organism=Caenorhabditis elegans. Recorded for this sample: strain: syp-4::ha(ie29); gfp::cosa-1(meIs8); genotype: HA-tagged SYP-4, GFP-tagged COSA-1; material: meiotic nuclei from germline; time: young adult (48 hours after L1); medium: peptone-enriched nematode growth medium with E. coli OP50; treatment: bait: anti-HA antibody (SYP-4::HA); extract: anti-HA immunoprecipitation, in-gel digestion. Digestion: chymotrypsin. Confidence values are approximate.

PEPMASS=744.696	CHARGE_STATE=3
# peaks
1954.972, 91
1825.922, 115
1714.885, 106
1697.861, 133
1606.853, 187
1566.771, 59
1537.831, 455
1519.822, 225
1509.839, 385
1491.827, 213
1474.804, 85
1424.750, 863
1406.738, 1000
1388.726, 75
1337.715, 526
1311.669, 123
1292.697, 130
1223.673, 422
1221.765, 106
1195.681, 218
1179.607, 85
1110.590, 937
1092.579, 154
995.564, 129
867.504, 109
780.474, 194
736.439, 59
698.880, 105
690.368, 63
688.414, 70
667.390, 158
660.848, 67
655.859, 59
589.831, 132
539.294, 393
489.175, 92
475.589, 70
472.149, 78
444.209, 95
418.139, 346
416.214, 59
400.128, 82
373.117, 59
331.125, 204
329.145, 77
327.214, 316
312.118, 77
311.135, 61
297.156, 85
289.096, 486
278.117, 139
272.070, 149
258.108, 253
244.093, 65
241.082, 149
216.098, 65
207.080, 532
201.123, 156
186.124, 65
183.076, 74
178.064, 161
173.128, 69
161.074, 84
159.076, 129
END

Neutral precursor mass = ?
2231.066 Da, the result of (m/z minus 1.00728) times 3.

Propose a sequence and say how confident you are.
#1 VARPDKISGADINSIC[+57.0215]QEAGM (0.99)

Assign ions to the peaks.
int(IS-CO) (173.13); int(IS) (201.12); y2 (207.08); int(SGA) (216.10); int(GAD) (244.09); int(QE) (258.11); y3 (278.12); int(C[+57.0215]Q) (289.10); int(QEA-H2O) (311.14); b3 (327.21); int(QEA) (329.15); int(SGAD) (331.13); int(C[+57.0215]QE-H2O) (400.13); int(C[+57.0215]QE) (418.14); int(C[+57.0215]QEA) (489.18); b5 (539.29); b13-NH3++ (660.85); b6 (667.39); b7 (780.47); b8 (867.50); b10 (995.56); b11-H2O (1092.58); b11 (1110.59); a12 (1195.68); b12 (1223.67); b13 (1337.72); b14-H2O (1406.74); b14 (1424.75); a15 (1509.84); b15-H2O (1519.82); b15 (1537.83); b16 (1697.86); b17 (1825.92); b18 (1954.97)

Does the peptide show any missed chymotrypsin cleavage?
The peptide contains none.

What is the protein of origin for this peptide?
Probable 26S proteasome regulatory subunit 6B (rpt-3, P46502), residues 360 to 380.

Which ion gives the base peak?
The peak at m/z 1406.738 is the ion b14-H2O, which here means the first 14 residues (VARPDKISGADINS), charge 1+ after loss of water.